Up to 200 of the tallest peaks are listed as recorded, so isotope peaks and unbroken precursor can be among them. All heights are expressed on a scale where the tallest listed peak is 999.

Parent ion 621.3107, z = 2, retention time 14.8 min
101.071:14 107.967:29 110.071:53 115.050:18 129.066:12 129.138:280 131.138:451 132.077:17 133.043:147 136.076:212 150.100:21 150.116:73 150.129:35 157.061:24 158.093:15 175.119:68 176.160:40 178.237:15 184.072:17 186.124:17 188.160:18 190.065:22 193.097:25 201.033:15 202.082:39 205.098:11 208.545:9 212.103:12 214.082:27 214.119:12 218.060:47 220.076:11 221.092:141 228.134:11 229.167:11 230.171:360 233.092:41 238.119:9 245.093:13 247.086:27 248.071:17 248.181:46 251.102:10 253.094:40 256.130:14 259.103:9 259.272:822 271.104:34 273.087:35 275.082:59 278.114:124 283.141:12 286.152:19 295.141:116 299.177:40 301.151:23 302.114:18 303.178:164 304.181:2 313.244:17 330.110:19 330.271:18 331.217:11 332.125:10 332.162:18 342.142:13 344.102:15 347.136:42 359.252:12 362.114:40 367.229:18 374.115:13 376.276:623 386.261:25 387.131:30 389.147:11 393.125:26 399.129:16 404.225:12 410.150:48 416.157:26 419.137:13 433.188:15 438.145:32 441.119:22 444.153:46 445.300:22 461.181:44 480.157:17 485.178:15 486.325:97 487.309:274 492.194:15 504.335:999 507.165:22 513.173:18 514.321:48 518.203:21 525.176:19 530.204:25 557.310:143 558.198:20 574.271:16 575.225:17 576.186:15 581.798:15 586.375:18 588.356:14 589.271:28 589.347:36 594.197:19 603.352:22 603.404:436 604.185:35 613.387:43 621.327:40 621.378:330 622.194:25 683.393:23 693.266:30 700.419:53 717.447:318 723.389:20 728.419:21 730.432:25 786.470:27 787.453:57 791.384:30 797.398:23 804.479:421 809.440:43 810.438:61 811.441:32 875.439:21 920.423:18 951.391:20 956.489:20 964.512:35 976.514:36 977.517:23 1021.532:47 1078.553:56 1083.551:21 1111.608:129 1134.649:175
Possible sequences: {"YGGC[+57.0215]SNVQK[+229.1629]": "99%"}
Modifications: carbamidomethylation on C4 and a TMT 6/10/11-plex tag on K9
Calculated monoisotopic mass: 1240.6073 Da
Mass error: -0.4 ppm
Intensity explained: 58%
Bonds covered: 8 of 8
Protein match: Pyruvate dehydrogenase inhibitor (pdhI, Q45063)
Location: 31-39
Neutral mass: 1240.607 Da
Residues the ladder does not order: none
Annotated peaks:
376.276  y1
504.335  y2
603.404  y3
717.447  y4
804.479  y5
964.512  y6
1021.532  y7
1078.553  y8
221.092  b2
278.114  b3
438.145  b4
525.176  b5
359.252  y1-NH3
486.325  y2-H2O
487.309  y2-NH3
586.375  y3-NH3
700.419  y4-NH3
786.470  y5-H2O
787.453  y5-NH3
507.165  b5-H2O
193.097  a2
410.150  a4
115.050  int GG
184.072  int SN-H2O
186.124  int NV-CO
190.065  int GC[+57.0215]-CO
202.082  int SN
214.119  int NV
218.060  int GC[+57.0215]
220.076  int C[+57.0215]S-CO
228.134  int VQ
248.071  int C[+57.0215]S
275.082  int GGC[+57.0215]
283.141  int SNV-H2O
301.151  int SNV
344.102  int C[+57.0215]SN-H2O
362.114  int C[+57.0215]SN
419.137  int GC[+57.0215]SN
461.181  int C[+57.0215]SNV
101.071  immonium Q
133.043  immonium C(cam)
136.076  immonium Y
230.171  whole tag
129.138  reporter ion
131.138  reporter ion

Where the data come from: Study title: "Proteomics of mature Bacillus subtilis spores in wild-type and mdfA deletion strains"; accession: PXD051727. The sample was prepared from Bacillus subtilis PY79. Experimental condition: strain: PY79; material: mature spores; extract: high pH reversed-phase peptide fraction; fraction: 2. The proteins had been digested by trypsin. Instrument: Orbitrap Fusion.